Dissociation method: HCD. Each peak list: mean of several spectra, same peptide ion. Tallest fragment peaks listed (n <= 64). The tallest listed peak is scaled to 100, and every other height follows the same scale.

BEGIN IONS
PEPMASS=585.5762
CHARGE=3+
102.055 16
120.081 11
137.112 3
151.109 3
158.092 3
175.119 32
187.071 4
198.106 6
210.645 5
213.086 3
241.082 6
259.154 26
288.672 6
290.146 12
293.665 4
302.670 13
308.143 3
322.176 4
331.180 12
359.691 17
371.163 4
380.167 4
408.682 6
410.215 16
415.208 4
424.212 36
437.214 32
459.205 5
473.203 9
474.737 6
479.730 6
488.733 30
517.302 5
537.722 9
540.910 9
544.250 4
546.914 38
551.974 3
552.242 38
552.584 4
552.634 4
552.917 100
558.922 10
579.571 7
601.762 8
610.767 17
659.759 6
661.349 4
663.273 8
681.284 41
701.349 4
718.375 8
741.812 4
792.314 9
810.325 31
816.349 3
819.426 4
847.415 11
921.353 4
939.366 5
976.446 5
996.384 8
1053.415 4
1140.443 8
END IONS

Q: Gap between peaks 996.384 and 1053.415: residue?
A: The residue mass of glycine (G) is 57.021, which matches the gap of 57.031.

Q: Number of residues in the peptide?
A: Length: 13 residues.

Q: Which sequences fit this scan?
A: [iTRAQ4plex]-RFS[Phospho]SGGEEEDFDR
Posterior probability: 0.99

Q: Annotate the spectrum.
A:
175.119  y1 +R
290.146  y2 +D
437.214  y3 +F
552.242  y4 +D
681.284  y5 +E
810.325  y6 +E
939.366  y7 +E
996.384  y8 +G
1053.415  y9 +G
1140.443  y10 +S
151.109  b1(2+) +[iTRAQ4plex]-R
308.143  b3(2+) +FS[Phospho]
380.167  b5(2+) +SG
816.349  b6 +G
408.682  b6(2+)
473.203  b7(2+) +E
537.722  b8(2+) +E
659.759  b10(2+) +ED
158.092  y1-17
663.273  y5-18
792.314  y6-18
921.353  y7-18
517.302  b3-98
259.154  b3-98(2+)
302.670  b4-98(2+)
661.349  b5-98
331.180  b5-98(2+)
371.163  b5-18(2+)
718.375  b6-98
359.691  b6-98(2+)
847.415  b7-98
424.212  b7-98(2+)
488.733  b8-98(2+)
610.767  b10-98(2+)
741.812  b12-98(2+)
552.917  precursor-98(3+)
579.571  precursor-18(3+)
187.071  GE internal
102.055  imm E
120.081  imm F

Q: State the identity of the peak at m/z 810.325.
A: For m/z 810.325, the assignment is y6: the last 6 residues (EEDFDR), charge 1+.